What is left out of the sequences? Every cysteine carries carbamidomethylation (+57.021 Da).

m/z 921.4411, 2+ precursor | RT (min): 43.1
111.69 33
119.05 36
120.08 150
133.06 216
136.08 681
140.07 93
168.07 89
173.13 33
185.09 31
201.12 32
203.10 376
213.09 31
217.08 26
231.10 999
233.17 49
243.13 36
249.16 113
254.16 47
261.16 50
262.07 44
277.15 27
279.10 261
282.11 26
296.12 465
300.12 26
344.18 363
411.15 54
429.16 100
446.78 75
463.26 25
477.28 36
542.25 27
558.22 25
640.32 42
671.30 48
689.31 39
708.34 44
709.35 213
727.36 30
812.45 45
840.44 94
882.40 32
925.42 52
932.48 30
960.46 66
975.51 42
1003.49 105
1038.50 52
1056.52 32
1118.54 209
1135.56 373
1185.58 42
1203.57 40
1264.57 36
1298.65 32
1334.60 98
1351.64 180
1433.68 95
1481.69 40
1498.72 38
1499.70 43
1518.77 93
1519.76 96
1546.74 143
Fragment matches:
  133.06 y1
  296.12 y2
  882.40 y8
  1038.50 y9
  1135.56 y10
  1351.64 y12
  1498.72 y13
  231.10 b2
  344.18 b3
  1433.68 b13
  1546.74 b14
  279.10 y2-NH3
  1118.54 y10-NH3
  1334.60 y12-NH3
  1481.69 y13-NH3
  213.09 b2-H2O
  689.31 b6-H2O
  708.34 b13-H2O 2+
  203.10 a2
  1518.77 a14
  173.13 int SL-CO
  201.12 int SL
  217.08 int SE
  233.17 int LF-CO
  243.13 int EL
  249.16 int LY-CO
  254.16 int PR
  261.16 int LF
  277.15 int LY
  120.08 immonium F
  136.08 immonium Y
  1519.76 a14 isotope
Proposed peptide: TELFSEPRPTGMSLYN, confident, 99%
PTMs: none | Molecular formula: C81H124N20O27S | Monoisotopic mass: 1840.8665 Da | Bond coverage: 9 of 15 | From protein: Coiled-coil domain-containing protein 117 (CCDC117, Q8IWD4) | Position in protein: 250-265 | Protein's organism: Homo sapiens

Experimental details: Species: Homo sapiens. The peptide ions were fragmented by HCD.